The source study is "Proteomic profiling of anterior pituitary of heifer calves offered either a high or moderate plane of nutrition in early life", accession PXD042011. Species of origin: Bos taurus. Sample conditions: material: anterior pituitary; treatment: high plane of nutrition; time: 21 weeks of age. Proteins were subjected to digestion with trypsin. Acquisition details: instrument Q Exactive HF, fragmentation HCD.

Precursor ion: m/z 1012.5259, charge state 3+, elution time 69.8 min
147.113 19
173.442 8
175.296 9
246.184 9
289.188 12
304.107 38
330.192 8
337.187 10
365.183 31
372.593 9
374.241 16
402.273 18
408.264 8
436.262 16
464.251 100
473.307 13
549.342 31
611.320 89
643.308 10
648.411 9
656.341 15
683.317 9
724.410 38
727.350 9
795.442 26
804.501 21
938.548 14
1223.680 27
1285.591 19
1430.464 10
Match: RLEAADGGLDSAELATELGVEHQTVVGAVK
Estimated confidence: high
Chemical formula: C129H215N37O47
Monoisotopic mass: 3034.5571 Da
Precursor mass error: -0.4 ppm
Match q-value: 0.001
Stretches of unproven order: R1-D6, G7-E13, L14-L18, G19-E21, H22-V25, G27-A28
Peaks accounted for: 147.113 -> y1; 246.184 -> y2; 374.241 -> y4; 473.307 -> y5; 938.548 -> y9; 1223.680 -> y12; 656.341 -> b6; 1285.591 -> b13; 643.308 -> b13++; 724.410 -> y14-H2O++